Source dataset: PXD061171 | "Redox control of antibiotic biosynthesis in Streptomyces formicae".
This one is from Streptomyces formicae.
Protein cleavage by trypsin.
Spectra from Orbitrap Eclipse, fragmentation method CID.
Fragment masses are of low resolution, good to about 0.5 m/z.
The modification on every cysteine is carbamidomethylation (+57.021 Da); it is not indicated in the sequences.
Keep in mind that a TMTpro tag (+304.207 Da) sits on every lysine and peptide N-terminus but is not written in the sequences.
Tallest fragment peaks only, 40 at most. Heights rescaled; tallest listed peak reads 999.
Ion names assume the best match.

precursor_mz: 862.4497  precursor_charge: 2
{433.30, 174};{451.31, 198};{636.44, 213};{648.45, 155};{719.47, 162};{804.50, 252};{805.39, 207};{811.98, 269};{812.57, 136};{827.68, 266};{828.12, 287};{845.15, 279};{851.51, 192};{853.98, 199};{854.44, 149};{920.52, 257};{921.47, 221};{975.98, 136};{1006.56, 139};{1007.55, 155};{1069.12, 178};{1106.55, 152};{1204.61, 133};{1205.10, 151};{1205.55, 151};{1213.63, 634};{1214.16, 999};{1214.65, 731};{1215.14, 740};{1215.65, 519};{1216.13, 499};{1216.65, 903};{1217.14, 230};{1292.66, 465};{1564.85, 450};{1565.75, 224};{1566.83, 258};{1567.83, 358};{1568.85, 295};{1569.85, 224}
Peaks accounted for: 804.50 is y7, 1006.56 is y9, 433.30 is b1, 920.52 is b5, 451.31 is y8-H2O^2
Proposed peptide: QWVSDELTQSAR
Conf.: 0.90
Precursor error: -0.8 ppm; Bonds covered: 3 of 11; Order not fixed by the main ion series: W2-V3, S4-D5, E6-R12